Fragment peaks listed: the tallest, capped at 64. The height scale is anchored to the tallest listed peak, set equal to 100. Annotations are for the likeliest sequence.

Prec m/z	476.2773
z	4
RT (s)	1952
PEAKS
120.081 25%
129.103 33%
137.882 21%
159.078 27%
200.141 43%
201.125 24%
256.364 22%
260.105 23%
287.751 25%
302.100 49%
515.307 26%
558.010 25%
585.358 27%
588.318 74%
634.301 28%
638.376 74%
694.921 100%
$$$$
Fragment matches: 515.31 y8++; 638.38 y10++ +FV; 694.92 y11++ +L; 200.14 y3-NH3++; 302.10 int(DAD); 120.08 immonium F
Candidate sequences: {"VDADILFVKQVEEKIR": "possible, 60%"}
Neutral mass: 1901.080 Da

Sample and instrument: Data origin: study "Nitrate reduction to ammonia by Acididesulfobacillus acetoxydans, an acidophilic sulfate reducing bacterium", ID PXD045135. Source organism: Acididesulfobacillus acetoxydans. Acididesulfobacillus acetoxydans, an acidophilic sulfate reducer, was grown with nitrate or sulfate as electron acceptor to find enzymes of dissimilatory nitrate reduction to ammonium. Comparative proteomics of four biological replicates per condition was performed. The sample: strain: DSM 29876; material: cells; medium: anoxic basal medium with glycerol and yeast extract; time: mid-exponential phase; treatment: nitrate as electron acceptor (20 mM nitrate). Proteins were digested with trypsin. Tandem mass spectra were obtained on Orbitrap Exploris 480 by means of HCD fragmentation.